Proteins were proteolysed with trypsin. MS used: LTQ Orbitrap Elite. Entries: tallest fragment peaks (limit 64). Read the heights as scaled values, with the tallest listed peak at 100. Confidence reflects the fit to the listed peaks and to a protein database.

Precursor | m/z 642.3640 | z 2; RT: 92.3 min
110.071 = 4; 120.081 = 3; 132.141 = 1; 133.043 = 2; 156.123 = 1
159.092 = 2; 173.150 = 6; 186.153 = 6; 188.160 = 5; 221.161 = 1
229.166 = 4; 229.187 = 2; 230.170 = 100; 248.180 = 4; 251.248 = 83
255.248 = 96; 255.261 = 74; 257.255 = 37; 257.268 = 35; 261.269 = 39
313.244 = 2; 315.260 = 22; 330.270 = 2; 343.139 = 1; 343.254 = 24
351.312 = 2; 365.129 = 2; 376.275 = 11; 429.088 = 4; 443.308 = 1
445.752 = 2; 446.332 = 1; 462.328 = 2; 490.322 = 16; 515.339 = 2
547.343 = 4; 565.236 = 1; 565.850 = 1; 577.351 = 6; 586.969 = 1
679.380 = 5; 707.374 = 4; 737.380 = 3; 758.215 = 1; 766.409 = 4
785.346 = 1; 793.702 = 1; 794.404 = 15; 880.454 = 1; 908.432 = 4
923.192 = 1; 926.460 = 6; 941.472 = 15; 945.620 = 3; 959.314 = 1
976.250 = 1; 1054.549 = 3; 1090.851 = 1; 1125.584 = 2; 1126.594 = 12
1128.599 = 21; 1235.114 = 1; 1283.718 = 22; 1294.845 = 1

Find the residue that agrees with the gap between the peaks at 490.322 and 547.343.
A difference of 57.021 is observed; it matches glycine (G), residue mass 57.021.

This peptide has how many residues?
Number of residues: 7.

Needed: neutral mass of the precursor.
Result 1282.713 Da; calc: (m/z − 1.00728) × 2.

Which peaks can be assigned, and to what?
120.081	imm F
133.043	imm C(cam)
230.170	whole tag
315.260	a1
343.254	b1
376.275	y1
462.328	a2
490.322	b2
547.343	b3
577.351	y3
679.380	a4
707.374	b4
737.380	y4
766.409	a5
794.404	b5
941.472	y6
1283.718	parent

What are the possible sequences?
[TMT6plex]-LFGC[Carbamidomethyl]SNK[TMT6plex]
Certainty: 99%
Other candidates: -

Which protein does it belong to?
Scinderin like a (A0A3Q2E2W6), residues 658 to 664.